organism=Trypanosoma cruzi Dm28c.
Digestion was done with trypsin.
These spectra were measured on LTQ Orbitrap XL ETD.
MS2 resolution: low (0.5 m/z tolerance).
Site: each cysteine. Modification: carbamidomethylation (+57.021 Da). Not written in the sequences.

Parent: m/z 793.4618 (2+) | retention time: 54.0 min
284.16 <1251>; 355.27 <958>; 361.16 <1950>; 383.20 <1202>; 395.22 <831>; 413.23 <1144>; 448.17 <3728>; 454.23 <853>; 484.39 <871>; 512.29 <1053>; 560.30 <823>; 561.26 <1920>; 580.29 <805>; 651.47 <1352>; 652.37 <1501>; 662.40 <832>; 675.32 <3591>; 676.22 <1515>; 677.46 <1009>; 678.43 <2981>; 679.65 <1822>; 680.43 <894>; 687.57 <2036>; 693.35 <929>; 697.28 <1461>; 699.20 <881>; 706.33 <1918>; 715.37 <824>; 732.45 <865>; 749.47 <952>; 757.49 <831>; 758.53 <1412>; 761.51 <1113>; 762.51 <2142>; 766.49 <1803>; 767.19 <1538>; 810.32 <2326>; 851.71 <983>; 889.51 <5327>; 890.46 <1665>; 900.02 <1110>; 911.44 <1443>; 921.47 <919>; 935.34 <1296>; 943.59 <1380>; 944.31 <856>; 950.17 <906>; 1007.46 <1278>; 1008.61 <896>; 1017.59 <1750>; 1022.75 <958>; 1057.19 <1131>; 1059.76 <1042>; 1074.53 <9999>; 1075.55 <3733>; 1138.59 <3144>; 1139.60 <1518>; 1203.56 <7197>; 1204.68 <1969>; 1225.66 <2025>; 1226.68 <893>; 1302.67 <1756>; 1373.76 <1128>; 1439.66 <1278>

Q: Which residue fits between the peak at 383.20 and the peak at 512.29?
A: The match is glutamate (E): gap 129.09, residue mass 129.04.

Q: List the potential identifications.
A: LVAVEGQLTNISTLK (confidence 99%)

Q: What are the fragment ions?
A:
mz,ion
361.16,y3+ +TLK
448.17,y4+ +S
561.26,y5+ +I
675.32,y6+ +N
889.51,y8+ +LT
1017.59,y9+ +Q
1074.53,y10+ +G
1203.56,y11+ +E
1302.67,y12+ +V
1373.76,y13+ +A
687.57,y13++
284.16,b3+ +LVA
383.20,b4+ +V
512.29,b5+ +E
697.28,b7+ +GQ
810.32,b8+ +L
911.44,b9+ +T
1138.59,b11+ +NI
1225.66,b12+ +S
1439.66,b14+ +TL
1007.46,b10-H2O+
355.27,a4+
676.22,y6+ iso1
890.46,y8+ iso1
1008.61,b10-H2O+ iso1
1075.55,y10+ iso1
1139.60,b11+ iso1
1204.68,y11+ iso1
1226.68,b12+ iso1

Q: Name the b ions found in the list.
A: b3, b4, b5, b7, b8, b9, b11, b12 and b14.